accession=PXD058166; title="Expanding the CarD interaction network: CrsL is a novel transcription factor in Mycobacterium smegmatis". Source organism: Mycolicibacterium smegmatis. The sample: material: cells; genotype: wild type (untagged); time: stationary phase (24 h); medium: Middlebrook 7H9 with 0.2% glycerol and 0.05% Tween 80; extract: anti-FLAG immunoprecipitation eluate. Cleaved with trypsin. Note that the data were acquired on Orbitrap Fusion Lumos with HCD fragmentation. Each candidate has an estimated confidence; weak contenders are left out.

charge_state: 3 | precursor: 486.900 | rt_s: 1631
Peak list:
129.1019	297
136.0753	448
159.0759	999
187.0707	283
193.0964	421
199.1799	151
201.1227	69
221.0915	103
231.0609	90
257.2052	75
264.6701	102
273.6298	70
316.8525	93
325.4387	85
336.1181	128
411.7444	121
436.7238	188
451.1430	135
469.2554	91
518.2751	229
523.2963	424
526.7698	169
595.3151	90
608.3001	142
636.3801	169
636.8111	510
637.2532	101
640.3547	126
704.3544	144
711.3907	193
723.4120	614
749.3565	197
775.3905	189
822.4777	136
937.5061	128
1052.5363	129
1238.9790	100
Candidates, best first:
#1 DAGYDDVSIGYRK [99%]
Mods: none | Formula: C63H95N17O23 | Matched intensity: 72% | Cleavages seen: 8 of 12 | Source protein: (2Z,6E)-farnesyl diphosphate synthase (uppS, A0R2W4) | Location: 48-60 | Species: Mycolicibacterium smegmatis | Measured neutral mass: 1457.678 Da | Residues the ladder does not order: D1-A2, G10-K13
Peak assignments: 159.0759 [a_2]; 723.4120 [y_6]; 636.8111 [y_11++]; 136.0753 [immonium Y]; 523.2963 [y_4]; 193.0964 [GY-CO internal]; 129.1019 [y_1-H2O]; 187.0707 [b_2]; 526.7698 [y_9++]; 636.3801 [y_5]; 608.3001 [y_10++]; 822.4777 [y_7]; 451.1430 [GYDD internal]; 1052.5363 [y_9]; 336.1181 [GYD internal]; 937.5061 [y_8]; 411.7444 [y_7++]; 221.0915 [GY internal]; 469.2554 [y_8++]; 231.0609 [DD internal]; 201.1227 [SI internal]